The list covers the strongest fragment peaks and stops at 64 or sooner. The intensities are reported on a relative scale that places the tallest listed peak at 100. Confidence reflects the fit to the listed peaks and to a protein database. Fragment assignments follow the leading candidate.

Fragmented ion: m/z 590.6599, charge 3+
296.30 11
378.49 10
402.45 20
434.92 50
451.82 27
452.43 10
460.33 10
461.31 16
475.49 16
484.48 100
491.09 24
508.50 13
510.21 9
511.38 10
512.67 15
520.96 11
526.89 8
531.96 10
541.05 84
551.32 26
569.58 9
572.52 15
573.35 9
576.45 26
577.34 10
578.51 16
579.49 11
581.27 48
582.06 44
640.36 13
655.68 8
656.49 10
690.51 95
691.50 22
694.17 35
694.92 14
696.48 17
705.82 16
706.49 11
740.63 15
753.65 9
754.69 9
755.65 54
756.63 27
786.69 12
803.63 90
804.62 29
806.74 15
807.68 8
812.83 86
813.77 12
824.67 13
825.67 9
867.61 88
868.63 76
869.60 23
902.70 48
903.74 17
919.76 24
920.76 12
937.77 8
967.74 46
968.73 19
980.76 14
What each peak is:
* 378.49 = b7(2+)
* 402.45 = y8(2+)
* 434.92 = b8(2+)
* 451.82 = y9(2+)
* 461.31 = y5
* 484.48 = b9(2+)
* 508.50 = y10(2+)
* 541.05 = b10(2+)
* 576.45 = y6
* 577.34 = y6 M+1
* 655.68 = b12(2+)
* 656.49 = b6
* 690.51 = y7
* 691.50 = y7 M+1
* 755.65 = b7
* 756.63 = b7 M+1
* 803.63 = y8
* 804.62 = y8 M+1
* 812.83 = b16(2+)
* 902.70 = y9
* 903.74 = y9 M+1
* 967.74 = b9
* 968.73 = b9 M+1
Best match: KDSPLDVIVINDTGGVK (prob. 99%)
Mods: none
Molecular formula: C77H132N20O27
Monoisotopic mass: 1768.9571 Da
Mass error: +0.4 ppm
Intensity explained: 54%
Cleavages seen: 8 of 16
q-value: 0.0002
Neutral mass: 1768.958 Da
Stretches of unproven order: K1-D6, T13-V16

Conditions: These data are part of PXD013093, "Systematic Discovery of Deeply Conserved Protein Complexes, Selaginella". Source organism: Selaginella moellendorffii. Enzyme: trypsin. Recorded on Orbitrap Fusion Lumos. Low-resolution MS/MS; allow 0.5 m/z on fragment masses.